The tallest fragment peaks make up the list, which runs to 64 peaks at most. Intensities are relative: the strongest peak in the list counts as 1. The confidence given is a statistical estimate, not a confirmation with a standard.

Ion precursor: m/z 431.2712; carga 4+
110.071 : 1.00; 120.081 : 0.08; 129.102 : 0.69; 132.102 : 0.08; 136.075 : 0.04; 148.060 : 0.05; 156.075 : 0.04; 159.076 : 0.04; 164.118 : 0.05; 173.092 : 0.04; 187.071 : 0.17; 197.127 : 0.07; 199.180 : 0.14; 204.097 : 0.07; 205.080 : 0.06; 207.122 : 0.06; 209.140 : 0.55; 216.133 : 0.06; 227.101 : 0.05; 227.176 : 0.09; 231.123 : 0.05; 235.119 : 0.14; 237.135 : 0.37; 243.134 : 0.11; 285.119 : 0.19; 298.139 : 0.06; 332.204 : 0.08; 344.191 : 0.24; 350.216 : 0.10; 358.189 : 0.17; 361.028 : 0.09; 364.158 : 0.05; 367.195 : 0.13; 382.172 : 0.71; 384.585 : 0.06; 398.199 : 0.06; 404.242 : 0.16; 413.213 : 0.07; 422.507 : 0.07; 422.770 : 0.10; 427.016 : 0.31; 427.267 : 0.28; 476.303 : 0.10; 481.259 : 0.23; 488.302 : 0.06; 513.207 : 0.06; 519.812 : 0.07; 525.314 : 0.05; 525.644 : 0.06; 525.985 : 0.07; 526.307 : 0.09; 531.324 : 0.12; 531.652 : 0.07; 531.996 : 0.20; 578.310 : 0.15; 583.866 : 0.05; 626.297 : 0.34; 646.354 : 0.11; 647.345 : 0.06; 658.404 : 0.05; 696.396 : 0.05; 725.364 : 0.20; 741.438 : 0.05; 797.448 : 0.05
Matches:
1. KDAIKKKLTGIKHEL: 99%
Elemental formula: C78H140N22O21
Protein: Cofilin-1 (CFL1, P23528)
Location: 121-135
Taxon: Homo sapiens
Measured neutral mass: 1721.056 Da
Stretches of unproven order: D2-K5, K7-L8, G10-I11, H13-E14
Peak labels:
110.071 : 1.00 = immonium H; 120.081 : 0.08 = ?; 129.102 : 0.69 = ?; 132.102 : 0.08 = y1; 136.075 : 0.04 = ?; 148.060 : 0.05 = ?; 156.075 : 0.04 = ?; 159.076 : 0.04 = ?; 164.118 : 0.05 = ?; 173.092 : 0.04 = ?; 187.071 : 0.17 = ?; 197.127 : 0.07 = ?; 199.180 : 0.14 = ?; 204.097 : 0.07 = ?; 205.080 : 0.06 = ?; 207.122 : 0.06 = ?; 209.140 : 0.55 = ?; 216.133 : 0.06 = a2; 227.101 : 0.05 = b2-NH3; 227.176 : 0.09 = ?; 231.123 : 0.05 = ?; 235.119 : 0.14 = ?; 237.135 : 0.37 = ?; 243.134 : 0.11 = y2-H2O; 285.119 : 0.19 = ?; 298.139 : 0.06 = b3-NH3; 332.204 : 0.08 = ?; 344.191 : 0.24 = ?; 350.216 : 0.10 = ?; 358.189 : 0.17 = ?; 361.028 : 0.09 = ?; 364.158 : 0.05 = ?; 367.195 : 0.13 = ?; 382.172 : 0.71 = ?; 384.585 : 0.06 = ?; 398.199 : 0.06 = y3; 404.242 : 0.16 = ?; 413.213 : 0.07 = ?; 422.507 : 0.07 = ?; 422.770 : 0.10 = ?; 427.016 : 0.31 = parent-NH3(4+); 427.267 : 0.28 = parent-NH3(4+)+i; 476.303 : 0.10 = ?; 481.259 : 0.23 = ?; 488.302 : 0.06 = ?; 513.207 : 0.06 = ?; 519.812 : 0.07 = y9(2+); 525.314 : 0.05 = ?; 525.644 : 0.06 = ?; 525.985 : 0.07 = ?; 526.307 : 0.09 = y4; 531.324 : 0.12 = ?; 531.652 : 0.07 = ?; 531.996 : 0.20 = y14(3+); 578.310 : 0.15 = ?; 583.866 : 0.05 = y10(2+); 626.297 : 0.34 = ?; 646.354 : 0.11 = ?; 647.345 : 0.06 = ?; 658.404 : 0.05 = ?; 696.396 : 0.05 = y6; 725.364 : 0.20 = ?; 741.438 : 0.05 = ?; 797.448 : 0.05 = y7

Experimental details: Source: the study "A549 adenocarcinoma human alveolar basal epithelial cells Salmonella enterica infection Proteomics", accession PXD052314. Organisms in this study: Escherichia coli and Homo sapiens. Recorded for this sample: strain: A549; material: cells. Enzyme field: none; sample not digested. The instrument in this experiment was Orbitrap Exploris 480; ions were fragmented by HCD.